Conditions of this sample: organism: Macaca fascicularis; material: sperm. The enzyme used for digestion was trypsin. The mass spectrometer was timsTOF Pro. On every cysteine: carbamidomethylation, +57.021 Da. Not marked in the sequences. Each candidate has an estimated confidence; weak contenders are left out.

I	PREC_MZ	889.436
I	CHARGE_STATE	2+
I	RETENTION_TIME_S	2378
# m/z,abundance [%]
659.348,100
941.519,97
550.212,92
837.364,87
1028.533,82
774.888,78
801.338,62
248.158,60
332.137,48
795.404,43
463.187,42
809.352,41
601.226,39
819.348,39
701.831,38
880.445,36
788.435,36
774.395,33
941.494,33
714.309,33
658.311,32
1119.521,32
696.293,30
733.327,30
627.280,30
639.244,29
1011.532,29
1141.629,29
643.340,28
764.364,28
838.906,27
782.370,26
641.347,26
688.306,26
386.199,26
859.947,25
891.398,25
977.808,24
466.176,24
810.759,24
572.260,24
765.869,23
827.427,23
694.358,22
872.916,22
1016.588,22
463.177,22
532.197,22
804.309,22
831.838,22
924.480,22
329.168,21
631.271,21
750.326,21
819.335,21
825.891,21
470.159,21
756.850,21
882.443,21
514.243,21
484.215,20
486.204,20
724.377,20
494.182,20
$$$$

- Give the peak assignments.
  [(659.348, "y5+"), (941.519, "y8+"), (550.212, "b5+"), (837.364, "b8+"), (1028.533, "y9+"), (248.158, "y2+"), (332.137, "b3+"), (463.187, "b4+"), (819.348, "b8-H2O+"), (701.831, "b13++"), (880.445, "precursor-H2O++"), (774.395, "y14++"), (1119.521, "b11+"), (1011.532, "y9-NH3+"), (1141.629, "y10+"), (838.906, "y15++"), (641.347, "y5-H2O+"), (765.869, "b14++"), (827.427, "y7-NH3+"), (694.358, "int(PGKPWQ)"), (532.197, "b5-H2O+"), (924.480, "y8-NH3+"), (750.326, "b7+"), (756.850, "b14-H2O++")]

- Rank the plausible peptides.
  TETMSSLSPGKPWQTK 99%

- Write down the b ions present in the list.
  b3, b4, b5, b7, b8, b11, b13 and b14.

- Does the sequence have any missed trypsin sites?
  Missed cleavages: none.

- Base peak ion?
  The ion y5+ accounts for m/z 659.348: the last 5 residues (PWQTK), charge 1+.

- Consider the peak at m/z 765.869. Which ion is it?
  The ion b14++ accounts for m/z 765.869: the first 14 residues (TETMSSLSPGKPWQ), charge 2+.